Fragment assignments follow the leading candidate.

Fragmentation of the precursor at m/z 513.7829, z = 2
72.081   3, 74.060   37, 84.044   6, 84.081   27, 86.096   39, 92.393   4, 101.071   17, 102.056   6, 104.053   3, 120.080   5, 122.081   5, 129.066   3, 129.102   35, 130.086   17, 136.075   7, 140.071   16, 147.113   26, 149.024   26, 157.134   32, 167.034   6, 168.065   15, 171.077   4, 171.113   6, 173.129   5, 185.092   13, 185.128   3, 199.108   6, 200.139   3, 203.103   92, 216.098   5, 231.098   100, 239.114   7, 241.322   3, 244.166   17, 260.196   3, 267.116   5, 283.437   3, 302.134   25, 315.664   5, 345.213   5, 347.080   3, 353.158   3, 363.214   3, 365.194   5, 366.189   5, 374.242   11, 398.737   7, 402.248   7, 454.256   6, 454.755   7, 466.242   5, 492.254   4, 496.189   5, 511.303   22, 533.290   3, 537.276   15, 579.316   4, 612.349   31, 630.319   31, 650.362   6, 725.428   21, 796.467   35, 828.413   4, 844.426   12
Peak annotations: 147.113 y1+, 260.196 y2+, 374.242 y3+, 511.303 y4+, 612.349 y5+, 725.428 y6+, 363.214 y6++, 796.467 y7+, 398.737 y7++, 231.098 b2+, 302.134 b3+, 129.102 y1-H2O+, 130.086 y1-NH3+, 454.256 y8-H2O++, 74.060 a1+, 203.103 a2+, 157.134 internal-AL-CO, 185.128 internal-AL, 239.114 internal-TH, 353.158 internal-THN, 365.194 internal-HNI, 466.242 internal-LTHN, 84.044 imm(E-H2O), 84.081 imm(K-NH3), 86.096 imm(L/I), 102.056 imm(E), 454.755 y8-H2O++ isotope
Plausible peptides:
#1 TEALTHNIK	99%
Share of listed intensity explained: 68%; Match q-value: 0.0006; Precursor neutral mass: 1025.551 Da; Order not fixed by the main ion series: T1-E2

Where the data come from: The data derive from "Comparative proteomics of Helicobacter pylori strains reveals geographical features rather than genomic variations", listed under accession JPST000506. Conditions of this sample: organism: Helicobacter pylori. Peptides were generated by digestion with trypsin.